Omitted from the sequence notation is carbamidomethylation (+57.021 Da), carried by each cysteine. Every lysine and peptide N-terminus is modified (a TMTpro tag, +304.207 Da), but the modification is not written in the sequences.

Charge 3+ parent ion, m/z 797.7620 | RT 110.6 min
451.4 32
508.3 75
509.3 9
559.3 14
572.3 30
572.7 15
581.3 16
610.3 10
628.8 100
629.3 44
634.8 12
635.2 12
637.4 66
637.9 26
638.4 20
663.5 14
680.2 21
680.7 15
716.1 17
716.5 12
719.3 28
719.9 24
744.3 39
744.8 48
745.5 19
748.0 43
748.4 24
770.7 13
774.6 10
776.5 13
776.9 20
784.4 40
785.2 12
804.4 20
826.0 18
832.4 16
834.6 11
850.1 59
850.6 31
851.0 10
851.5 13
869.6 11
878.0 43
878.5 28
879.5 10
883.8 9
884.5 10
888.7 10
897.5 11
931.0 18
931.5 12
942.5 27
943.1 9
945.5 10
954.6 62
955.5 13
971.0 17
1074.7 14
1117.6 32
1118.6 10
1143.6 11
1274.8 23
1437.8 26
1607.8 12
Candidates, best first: {"SPDEVLESIYGLM[Oxidation]EGK": "confident, 99%"}
Mods: oxidation on M13 | Formula: C93[13C]14H173N19[15N]4O35S | Bond coverage: 11 of 15 | Taxon: Macaca mulatta | Neutral mass: 2390.264 Da | Order not shown by the fragments: S1-V5
Assignments:
y1: 451.4
y2: 508.3
y3: 637.4
y4: 784.4
y5: 897.5
y6: 954.6
y7: 1117.6
y7^2: 559.3
b5: 832.4
b6: 945.5
b7: 1074.7
b8^2: 581.3
b9: 1274.8
b9^2: 637.9
b10: 1437.8
b10^2: 719.3
b11^2: 748.0
b12: 1607.8
b13^2: 878.0
b14^2: 942.5
b15^2: 971.0
b8-H2O: 1143.6
b8-H2O^2: 572.3
b9-H2O^2: 628.8
b12^2 or a5: 804.4
y2+i: 509.3
y6+i: 955.5
y7+i: 1118.6

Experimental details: Sample origin: Macaca mulatta. Proteins were cut into peptides with trypsin. Which instrument? Orbitrap Fusion. MS2 resolution: low (0.5 m/z tolerance).